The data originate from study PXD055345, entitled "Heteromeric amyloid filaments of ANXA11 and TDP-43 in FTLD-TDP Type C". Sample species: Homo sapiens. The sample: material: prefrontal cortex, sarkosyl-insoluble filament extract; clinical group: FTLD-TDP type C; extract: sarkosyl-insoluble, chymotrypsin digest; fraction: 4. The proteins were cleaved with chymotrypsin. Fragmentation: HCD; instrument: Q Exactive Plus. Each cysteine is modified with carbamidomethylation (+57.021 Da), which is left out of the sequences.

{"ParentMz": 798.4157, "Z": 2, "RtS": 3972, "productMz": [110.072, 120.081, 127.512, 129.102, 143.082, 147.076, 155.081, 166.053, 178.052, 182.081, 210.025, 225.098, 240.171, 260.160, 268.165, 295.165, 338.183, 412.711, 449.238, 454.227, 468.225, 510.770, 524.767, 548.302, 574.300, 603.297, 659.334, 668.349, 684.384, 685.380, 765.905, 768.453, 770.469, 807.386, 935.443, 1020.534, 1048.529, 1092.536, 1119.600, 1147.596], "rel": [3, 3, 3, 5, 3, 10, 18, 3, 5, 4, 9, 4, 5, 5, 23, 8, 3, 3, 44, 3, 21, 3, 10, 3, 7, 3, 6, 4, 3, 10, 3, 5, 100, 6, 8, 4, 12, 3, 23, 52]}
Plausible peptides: {"RHVNGQDQIVPGLY": "fairly high, 90%"}
Elemental formula: C70H110N22O21 | Matched intensity: 51% | Backbone bonds with an ion: 6 of 13 | Source protein: Succinate dehydrogenase [ubiquinone] flavoprotein subunit, mitochondrial (SDHA, P31040) | Residues: 423-436 | Taxon: Homo sapiens | Neutral mass: 1594.817 Da
Peak identities: immonium H at 110.072, y1 at 182.081, int. PGL at 268.165, y2 at 295.165, y4 at 449.238, b8^2+ at 468.225, b9^2+ at 524.767, y5 at 548.302, b10^2+ at 574.300, b7 at 807.386, b8 at 935.443, a9 at 1020.534, b9 at 1048.529, a10 at 1119.600, b10 at 1147.596